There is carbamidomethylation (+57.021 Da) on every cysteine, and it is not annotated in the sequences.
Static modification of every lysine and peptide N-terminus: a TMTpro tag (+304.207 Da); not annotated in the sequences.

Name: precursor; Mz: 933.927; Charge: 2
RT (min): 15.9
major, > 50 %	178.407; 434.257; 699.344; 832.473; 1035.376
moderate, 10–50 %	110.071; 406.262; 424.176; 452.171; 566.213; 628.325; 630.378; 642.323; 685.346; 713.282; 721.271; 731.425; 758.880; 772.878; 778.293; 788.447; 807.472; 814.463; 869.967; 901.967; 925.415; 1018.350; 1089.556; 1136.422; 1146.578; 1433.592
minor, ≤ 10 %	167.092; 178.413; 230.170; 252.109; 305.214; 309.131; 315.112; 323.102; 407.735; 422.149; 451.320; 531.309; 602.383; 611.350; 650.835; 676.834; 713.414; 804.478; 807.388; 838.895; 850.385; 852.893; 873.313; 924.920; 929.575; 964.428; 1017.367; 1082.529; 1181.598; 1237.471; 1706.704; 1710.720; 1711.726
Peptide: EPVTTPCGHNFCGS - almost certain
Modifications: only the fixed ones; Matched intensity: 66%; Backbone bonds with an ion: 11 of 13; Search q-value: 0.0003; Protein match: E3 ubiquitin/ISG15 ligase TRIM25 (TRIM25, Q14258); Residues: 22-35; Protein's organism: Homo sapiens; Observed mass: 1865.839 Da; Residues the ladder does not order: P6-C7, G13-S14
Matched peaks: 323.102 y(3) | 721.271 y(6) | 778.293 y(7) | 1035.376 y(9) | 1136.422 y(10) | 1237.471 y(11) | 1433.592 y(13) | 434.257 b(1) | 531.309 b(2) | 630.378 b(3) | 731.425 b(4) | 832.473 b(5) | 1089.556 b(7) | 1146.578 b(8) | 642.323 b(9) 2+ | 699.344 b(10) 2+ | 772.878 b(11) 2+ | 852.893 b(12) 2+ | 1017.367 y(9)-H2O | 1018.350 y(9)-NH3 | 713.414 b(4)-H2O | 814.463 b(5)-H2O | 406.262 a(1) | 602.383 a(3) | 804.478 a(5) | 924.920 prec-H2O 2+ | 925.415 prec-NH3 2+ | 252.109 internal HN | 309.131 internal GHN | 315.112 internal PCG | 422.149 internal NFC | 452.171 internal PCGH | 566.213 internal PCGHN | 713.282 internal PCGHNF | 110.071 Imm-H | 305.214 tag ion

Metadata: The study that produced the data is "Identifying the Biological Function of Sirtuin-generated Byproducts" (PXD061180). Sample from Homo sapiens. Conditions of this sample: strain: HCT116; material: cell lysate; extract: soluble fraction after 48-58 °C heat gradient; multiplexed treatments: water control, O-acetyl-ADP-ribose, ADP-ribose, nicotinamide, NAD, AMP (1 mM each). The peptides come from proteins digested with trypsin. Run on Orbitrap Fusion Lumos, fragmented with HCD.